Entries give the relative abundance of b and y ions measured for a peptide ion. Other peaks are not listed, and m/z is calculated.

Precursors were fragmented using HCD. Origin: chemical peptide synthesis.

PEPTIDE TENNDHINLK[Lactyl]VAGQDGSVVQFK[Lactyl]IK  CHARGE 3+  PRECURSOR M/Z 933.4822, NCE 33
1051.480|100 b9,
834.508|71 y6,
1251.596|64 b10,
1077.630|54 y9,
607.381|52 y4,
938.396|50 b8,
1192.657|48 y10,
711.269|45 b6,
735.440|45 y5,
824.353|41 b7,
460.313|36 y3,
1350.665|31 b11,
1377.737|29 y12,
626.302|23 b10^2,
1448.774|22 y13,
147.113|20 y1,
933.577|20 y7,
260.197|18 y2,
1421.702|18 b12,
1020.609|13 y8,
231.098|11 b2,
1478.723|8 b13,
711.355|7 b12^2,
675.836|6 b11^2,
1547.843|6 y14,
574.210|6 b5,
469.702|4 b8^2

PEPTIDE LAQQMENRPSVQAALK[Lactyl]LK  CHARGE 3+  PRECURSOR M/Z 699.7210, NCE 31
892.988|100 y15^2,
763.438|88 y13^2,
828.959|77 y14^2,
147.113|58 y1,
698.917|50 y12^2,
185.128|38 b2,
313.187|34 b3,
441.246|31 b4,
957.017|31 y16^2,
460.313|20 y3,
715.471|18 y6,
573.397|16 y4,
843.530|16 y7,
644.434|15 y5,
260.197|15 y2,
992.536|13 y17^2,
727.364|10 b13^2,
919.483|9 b16^2,
1126.683|9 y10,
691.846|7 b12^2,
1453.722|6 b13,
641.896|6 y11^2,
572.286|6 b5,
486.240|5 b8^2,
422.269|4 y7^2,
1155.557|3 b10,
971.473|3 b8,
762.883|3 b14^2,
1029.630|3 y9,
1254.626|2 b11,
819.425|1 b15^2,
942.598|1 y8,
515.319|1 y9^2,
815.372|1 b7,
1525.870|1 y13

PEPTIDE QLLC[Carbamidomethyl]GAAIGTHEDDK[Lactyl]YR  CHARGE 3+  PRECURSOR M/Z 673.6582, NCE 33
1192.523|100 y9,
897.395|54 y6,
175.119|54 y1,
752.855|46 y13^2,
653.307|45 y10^2,
653.325|45 y4,
1034.454|42 y7,
517.731|38 y7^2,
242.150|36 b2,
538.298|32 y3,
596.765|32 y9^2,
768.352|30 y5,
688.826|29 y11^2,
1305.607|22 y10,
1135.501|20 y8,
355.234|16 b3,
724.344|15 y12^2,
1376.644|13 y11,
568.254|10 y8^2,
338.182|10 y2,
1504.703|10 y13,
1447.681|2 y12

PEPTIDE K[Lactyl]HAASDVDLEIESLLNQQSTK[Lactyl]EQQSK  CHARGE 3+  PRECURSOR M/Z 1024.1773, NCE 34
1138.537|100 b10,
896.411|65 b8,
1007.500|45 y8,
1009.495|40 b9,
338.182|36 b2,
781.384|28 b7,
619.305|25 y5,
147.113|22 y1,
490.262|21 y4,
505.251|20 b9^2,
682.315|19 b6,
234.145|18 y2,
569.772|18 b10^2,
409.219|18 b3,
1252.622|17 y21^2,
1490.745|16 y12,
819.421|14 y6,
920.468|13 y7,
448.709|12 b8^2,
362.203|12 y3,
1380.664|12 b12,
567.289|11 b5,
1377.661|10 y11,
1135.559|10 y9,
480.257|9 b4,
1690.861|8 y14

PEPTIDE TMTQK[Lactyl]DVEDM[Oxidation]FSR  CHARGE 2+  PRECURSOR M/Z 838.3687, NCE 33
1014.420|100 y8,
1214.536|79 y9,
800.324|69 y6,
233.095|67 b2,
175.119|50 y1,
899.393|40 y7,
671.282|28 y5,
556.255|23 y4,
1443.642|20 y11,
409.219|20 y3,
262.151|17 y2,
1342.594|16 y10,
334.143|15 b3,
662.318|9 b5,
607.772|9 y9^2